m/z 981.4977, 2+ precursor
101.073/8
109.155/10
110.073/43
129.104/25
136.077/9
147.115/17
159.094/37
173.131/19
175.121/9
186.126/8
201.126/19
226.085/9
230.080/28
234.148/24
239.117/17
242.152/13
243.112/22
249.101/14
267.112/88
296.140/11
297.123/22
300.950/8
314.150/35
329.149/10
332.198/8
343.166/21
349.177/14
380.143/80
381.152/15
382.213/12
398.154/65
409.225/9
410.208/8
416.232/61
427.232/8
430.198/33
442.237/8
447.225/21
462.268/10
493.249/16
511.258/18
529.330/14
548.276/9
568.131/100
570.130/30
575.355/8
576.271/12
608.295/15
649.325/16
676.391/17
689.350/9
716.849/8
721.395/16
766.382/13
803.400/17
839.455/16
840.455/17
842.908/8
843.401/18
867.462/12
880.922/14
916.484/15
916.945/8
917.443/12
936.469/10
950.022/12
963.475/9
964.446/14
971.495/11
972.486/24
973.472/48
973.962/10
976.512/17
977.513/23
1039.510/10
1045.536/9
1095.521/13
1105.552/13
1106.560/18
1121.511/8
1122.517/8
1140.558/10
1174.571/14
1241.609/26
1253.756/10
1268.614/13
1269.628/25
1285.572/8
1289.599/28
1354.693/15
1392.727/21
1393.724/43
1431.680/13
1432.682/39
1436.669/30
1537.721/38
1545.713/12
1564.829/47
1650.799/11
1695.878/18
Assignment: HEMPIITTGDYELLDSK
Confidence in the match: 0.99
Monoisotopic mass: 1960.9452 Da
Bonds covered: 10 of 16
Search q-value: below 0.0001
Neutral mass: 1960.981 Da
Residues whose order the peaks leave open: H1-E2, P4-I5, G9-D10, Y11-L14
Fragment matches: Imm-H 110.073, y1-H2O 129.104, Imm-Y 136.077, y1 147.115, y2 234.148, a2 239.117, b2-H2O 249.101, b2 267.112, y3 349.177, b3-H2O 380.143, b3 398.154, y9-H2O++ 511.258, b5 608.295, y7 867.462, prec-H2O++ 972.486, y9 1039.510, b10 1095.521, y10 1140.558, y11 1241.609, y12 1354.693, y14 1564.829, y15 1695.878
Probable second peptide in the scan: QNALTFDEELNLEDNAK [z=2] - b2 243.112, b3 314.150, y3 332.198, y4 447.225, y5 576.271, y7 803.400, y8 916.484, y9 1045.536, y10 1174.571, y11 1289.599, y12 1436.669, y13 1537.721, y14 1650.799

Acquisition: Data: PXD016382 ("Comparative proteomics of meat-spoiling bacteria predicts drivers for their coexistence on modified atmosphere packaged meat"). Sample details: material: bacterial cells; medium: meat simulation medium; time: exponential growth phase. Digestion was done with trypsin. Instrument = Q Exactive HF-X; fragmentation = HCD.